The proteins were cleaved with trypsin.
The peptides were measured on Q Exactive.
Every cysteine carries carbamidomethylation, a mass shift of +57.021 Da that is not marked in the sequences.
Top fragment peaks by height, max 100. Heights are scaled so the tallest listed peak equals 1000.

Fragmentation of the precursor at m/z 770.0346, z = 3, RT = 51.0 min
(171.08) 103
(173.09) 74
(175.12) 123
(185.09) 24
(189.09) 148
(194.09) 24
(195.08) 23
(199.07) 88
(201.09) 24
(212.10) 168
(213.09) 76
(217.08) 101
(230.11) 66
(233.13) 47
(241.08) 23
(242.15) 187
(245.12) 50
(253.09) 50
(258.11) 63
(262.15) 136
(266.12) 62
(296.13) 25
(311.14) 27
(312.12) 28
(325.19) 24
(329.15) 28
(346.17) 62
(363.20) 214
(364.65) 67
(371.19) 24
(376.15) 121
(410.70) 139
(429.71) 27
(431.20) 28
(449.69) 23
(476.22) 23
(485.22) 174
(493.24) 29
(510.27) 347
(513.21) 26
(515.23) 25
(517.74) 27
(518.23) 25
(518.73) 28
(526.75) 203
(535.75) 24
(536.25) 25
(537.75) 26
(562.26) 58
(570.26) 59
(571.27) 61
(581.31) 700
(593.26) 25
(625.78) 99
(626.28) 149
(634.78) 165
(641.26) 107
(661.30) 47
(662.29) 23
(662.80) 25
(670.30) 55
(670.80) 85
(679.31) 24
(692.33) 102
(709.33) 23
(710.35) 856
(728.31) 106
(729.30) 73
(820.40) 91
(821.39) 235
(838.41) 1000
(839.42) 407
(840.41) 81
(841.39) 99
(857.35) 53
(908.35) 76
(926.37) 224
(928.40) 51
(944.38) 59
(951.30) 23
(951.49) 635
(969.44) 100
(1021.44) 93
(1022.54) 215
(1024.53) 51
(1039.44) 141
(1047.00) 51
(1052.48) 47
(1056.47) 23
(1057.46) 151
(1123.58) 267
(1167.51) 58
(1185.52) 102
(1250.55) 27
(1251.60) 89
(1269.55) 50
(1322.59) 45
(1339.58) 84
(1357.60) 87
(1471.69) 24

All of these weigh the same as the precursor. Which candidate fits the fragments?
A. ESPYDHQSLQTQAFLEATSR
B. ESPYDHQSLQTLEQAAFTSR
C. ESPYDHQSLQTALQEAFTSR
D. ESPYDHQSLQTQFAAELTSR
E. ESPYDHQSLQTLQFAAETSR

ESPYDHQSLQTALQEAFTSR, option C.

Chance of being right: 99%
Peak annotations: 173.09 = internal-TA, 175.12 = y1, 185.09 = internal-SP, 189.09 = a2, 199.07 = b2-H2O, 201.09 = internal-EA, 212.10 = internal-QT-H2O, 217.08 = b2, 230.11 = internal-QT, 242.15 = internal-LQ, 245.12 = y2-NH3, 253.09 = internal-DH, 258.11 = internal-QE, 262.15 = y2, 296.13 = b3-H2O, 311.14 = internal-QEA-H2O, 329.15 = internal-QEA, 346.17 = y3-NH3, 363.20 = y3, 371.19 = internal-LQE, 376.15 = internal-PYD, 410.70 = y7-H2O 2+, 493.24 = y4-NH3, 510.27 = y4, 513.21 = internal-PYDH, 581.31 = y5, 593.26 = b10 2+, 634.78 = b11-H2O 2+, 641.26 = internal-PYDHQ, 670.30 = b12-H2O 2+, 670.80 = b12-NH3 2+, 679.31 = b12 2+, 692.33 = y6-H2O, 710.35 = y6, 729.30 = b6, 820.40 = y7-H2O, 821.39 = y7-NH3, 838.41 = y7, 857.35 = b7, 926.37 = b8-H2O, 944.38 = b8, 951.49 = y8, 1022.54 = y9, 1039.44 = b9-H2O, 1057.46 = b9, 1123.58 = y10, 1167.51 = b10-H2O, 1185.52 = b10, 1269.55 = b11-NH3, 1339.58 = b12-H2O, 1357.60 = b12